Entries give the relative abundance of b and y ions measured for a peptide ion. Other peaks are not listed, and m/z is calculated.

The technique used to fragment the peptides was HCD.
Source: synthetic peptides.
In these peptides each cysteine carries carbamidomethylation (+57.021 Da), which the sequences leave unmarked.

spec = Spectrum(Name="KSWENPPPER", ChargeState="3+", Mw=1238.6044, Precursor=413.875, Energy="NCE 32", mz=[498.2671, 401.2143, 175.1190, 595.3198, 298.1635, 249.6372, 402.2136, 531.2562, 645.2991, 216.1343, 304.1616, 709.3628, 742.3519], I=[100.0, 75.0, 34.0, 28.0, 26.0, 21.0, 17.0, 15.0, 15.0, 4.0, 4.0, 2.0, 2.0], ann=["y_4", "y_3", "y_1", "y_5", "y_5(2+)", "y_4(2+)", "b_3", "b_4", "b_5", "b_2", "y_2", "y_6", "b_6"])

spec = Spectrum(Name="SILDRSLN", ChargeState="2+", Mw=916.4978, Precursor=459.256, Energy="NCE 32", mz=[717.3890, 604.3049, 201.1234, 133.0608, 489.2780, 585.3355, 672.3675, 785.4516], I=[100.0, 22.0, 20.0, 12.0, 9.0, 9.0, 4.0, 3.0], ann=["y_6", "y_5", "b_2", "y_1", "y_4", "b_5", "b_6", "b_7"])

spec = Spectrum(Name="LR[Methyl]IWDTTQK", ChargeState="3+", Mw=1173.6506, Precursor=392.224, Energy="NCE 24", mz=[592.2937, 477.2667, 397.2922, 376.2191, 284.2081, 292.1894, 698.3984, 583.3715, 349.7029, 531.2905, 275.1714, 147.1128, 239.1370, 400.2267, 778.3730, 799.4461, 296.6505, 188.6132, 389.6901, 900.4938], I=[100.0, 90.0, 74.0, 60.0, 48.0, 47.0, 41.0, 31.0, 24.0, 21.0, 18.0, 11.0, 11.0, 11.0, 7.0, 4.0, 3.0, 2.0, 2.0, 1.0], ann=["y_5", "y_4", "b_3", "y_3", "b_2", "b_4(2+)", "b_5", "b_4", "b_5(2+)", "y_8(2+)", "y_2", "y_1", "y_4(2+)", "b_6(2+)", "y_6", "b_6", "y_5(2+)", "y_3(2+)", "y_6(2+)", "b_7"])

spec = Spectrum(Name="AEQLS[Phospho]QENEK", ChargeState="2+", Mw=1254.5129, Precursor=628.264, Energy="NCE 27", mz=[329.1456, 201.0870, 814.2979, 528.2239, 647.2995, 927.3819, 390.1983, 147.1128, 442.2296], I=[100.0, 79.0, 67.0, 52.0, 29.0, 22.0, 20.0, 18.0, 15.0], ann=["b_3", "b_2", "y_6", "y_8(2+)", "y_5", "y_7", "y_3", "y_1", "b_4"])

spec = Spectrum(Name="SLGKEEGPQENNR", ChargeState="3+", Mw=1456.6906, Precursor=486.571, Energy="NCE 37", mz=[532.2474, 814.3802, 403.2048, 660.3060, 943.4228, 1072.4653, 757.3588, 201.1234, 701.3464, 175.1190, 629.2946, 379.1830, 289.1619, 642.2968, 600.7838, 258.1448, 407.6937, 472.2150, 515.2824, 386.2398, 351.1768], I=[100.0, 68.0, 60.0, 46.0, 40.0, 40.0, 39.0, 31.0, 22.0, 21.0, 20.0, 17.0, 12.0, 9.0, 7.0, 4.0, 4.0, 4.0, 3.0, 2.0, 1.0], ann=["y_4", "y_7", "y_3", "y_5", "y_8", "y_9", "y_6", "b_2", "b_7", "y_1", "y_11(2+)", "y_6(2+)", "y_2", "b_12(2+)", "y_10(2+)", "b_3", "y_7(2+)", "y_8(2+)", "b_5", "b_4", "b_7(2+)"])

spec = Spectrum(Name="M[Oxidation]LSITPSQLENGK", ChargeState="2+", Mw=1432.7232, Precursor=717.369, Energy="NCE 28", mz=[872.4472, 261.1267, 973.4949, 1173.6110, 348.1588, 1086.5790, 562.2905, 447.2198, 318.1772, 461.2428, 560.3038, 204.1343, 436.7273, 688.3624, 775.3945, 487.2511, 147.1128], I=[100.0, 89.0, 63.0, 49.0, 29.0, 26.0, 15.0, 8.0, 6.0, 6.0, 6.0, 5.0, 4.0, 4.0, 4.0, 3.0, 2.0], ann=["y_8", "b_2", "y_9", "y_11", "b_3", "y_10", "b_5", "y_4", "y_3", "b_4", "y_5", "y_2", "y_8(2+)", "y_6", "y_7", "y_9(2+)", "y_1"])

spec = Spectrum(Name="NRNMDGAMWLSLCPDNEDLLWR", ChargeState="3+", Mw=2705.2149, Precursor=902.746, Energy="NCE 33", mz=[1157.5586, 890.3607, 1317.5892, 1076.4401, 945.4789, 759.3203, 175.1190, 587.3664, 631.2617, 1517.7053, 1060.5059, 702.3933, 1276.5562, 579.2829, 1389.6403, 516.2347, 1189.5242, 1161.5212, 294.1868], I=[100.0, 69.0, 45.0, 33.0, 31.0, 29.0, 25.0, 24.0, 20.0, 19.0, 17.0, 13.0, 13.0, 11.0, 11.0, 8.0, 8.0, 7.0, 6.0], ann=["y_9", "b_8", "y_10", "b_9", "y_7", "b_7", "y_1", "y_4", "b_5", "y_12", "y_8", "y_5", "b_11", "y_9(2+)", "b_12", "b_4", "b_10", "y_19(2+)", "y_4(2+)"])

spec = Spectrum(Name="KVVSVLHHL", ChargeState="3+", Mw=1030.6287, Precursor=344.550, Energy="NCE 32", mz=[269.1608, 406.2197, 705.4042, 519.3038, 414.2711, 327.2391, 132.1019, 513.3395, 203.6135, 260.1555, 228.1707, 618.3722, 763.4825, 804.4727, 353.2057], I=[100.0, 39.0, 15.0, 13.0, 11.0, 8.0, 5.0, 5.0, 3.0, 3.0, 2.0, 2.0, 2.0, 2.0, 1.0], ann=["y_2", "y_3", "y_6", "y_4", "b_4", "b_3", "y_1", "b_5", "y_3(2+)", "y_4(2+)", "b_2", "y_5", "b_7", "y_7", "y_6(2+)"])

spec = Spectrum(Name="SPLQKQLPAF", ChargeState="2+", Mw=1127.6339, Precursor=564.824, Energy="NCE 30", mz=[334.1761, 795.4723, 166.0863, 521.3082, 185.0921, 426.2347, 682.3882, 482.2847, 703.4138, 831.4723, 447.2602, 298.1761, 446.7662, 944.5564, 554.3297, 963.5622, 237.1234, 398.2398, 472.7818, 575.3188], I=[100.0, 58.0, 24.0, 24.0, 21.0, 20.0, 19.0, 18.0, 18.0, 17.0, 14.0, 12.0, 11.0, 11.0, 9.0, 9.0, 8.0, 8.0, 4.0, 2.0], ann=["y_3", "b_7", "y_1", "y_9(2+)", "b_2", "b_4", "b_6", "b_9(2+)", "y_6", "y_7", "y_4", "b_3", "b_8(2+)", "y_8", "b_5", "b_9", "y_2", "b_7(2+)", "y_8(2+)", "y_5"])

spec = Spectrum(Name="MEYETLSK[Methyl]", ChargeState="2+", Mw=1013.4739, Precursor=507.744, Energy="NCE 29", mz=[754.3981, 883.4407, 261.0904, 462.2922, 591.3348, 248.1605, 361.2445, 161.1284, 377.7027, 424.1537], I=[100.0, 42.0, 33.0, 17.0, 17.0, 8.0, 4.0, 3.0, 2.0, 2.0], ann=["y_6", "y_7", "b_2", "y_4", "y_5", "y_2", "y_3", "y_1", "y_6(2+)", "b_3"])

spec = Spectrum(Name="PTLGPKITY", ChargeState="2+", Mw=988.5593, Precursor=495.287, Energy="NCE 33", mz=[199.1077, 182.0812, 283.1288, 678.3821, 791.4662, 892.5139, 594.3610, 621.3607, 707.4450, 808.4927, 404.7500, 369.2133, 354.2262, 312.1918, 297.6841, 524.3079, 466.2660, 311.1840], I=[100.0, 95.0, 93.0, 64.0, 59.0, 55.0, 54.0, 44.0, 24.0, 23.0, 21.0, 20.0, 12.0, 10.0, 7.0, 7.0, 6.0, 1.0], ann=["b_2", "y_1", "y_2", "y_6", "y_7", "y_8", "b_6", "y_5", "b_7", "b_8", "b_8(2+)", "b_4", "b_7(2+)", "b_3", "b_6(2+)", "y_4", "b_5", "y_5(2+)"])